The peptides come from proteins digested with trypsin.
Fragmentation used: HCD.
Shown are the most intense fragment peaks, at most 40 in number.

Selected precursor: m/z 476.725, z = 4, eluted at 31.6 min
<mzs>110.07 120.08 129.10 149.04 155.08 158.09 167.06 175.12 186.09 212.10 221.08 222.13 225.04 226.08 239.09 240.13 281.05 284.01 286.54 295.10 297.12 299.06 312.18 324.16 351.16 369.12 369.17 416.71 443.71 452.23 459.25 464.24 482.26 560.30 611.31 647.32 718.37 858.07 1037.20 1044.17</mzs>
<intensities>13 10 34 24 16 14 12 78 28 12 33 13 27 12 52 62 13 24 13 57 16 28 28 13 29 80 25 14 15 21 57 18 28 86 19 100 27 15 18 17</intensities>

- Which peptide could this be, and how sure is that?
  EKEIDEQEANASTFHR
How sure: 99%

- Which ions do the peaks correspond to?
  175.12 = y1; 312.18 = y2; 459.25 = y3; 560.30 = y4; 647.32 = y5; 324.16 = y5^2; 718.37 = y6; 416.71 = y7^2; 452.23 = y8^2; 158.09 = y1-NH3; 443.71 = y8-NH3^2; 240.13 = b2-H2O; 369.17 = b3-H2O; 482.26 = b4-H2O; 186.09 = internal AN; 110.07 = H immonium; 120.08 = F immonium

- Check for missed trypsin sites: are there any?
  The number of missed sites is 1: after K2.

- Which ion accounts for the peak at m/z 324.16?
  m/z 324.16 is y5^2: the last 5 residues (STFHR), charge 2+.

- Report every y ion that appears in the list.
  y1, y2, y3, y4, y5, y6, y7 and y8.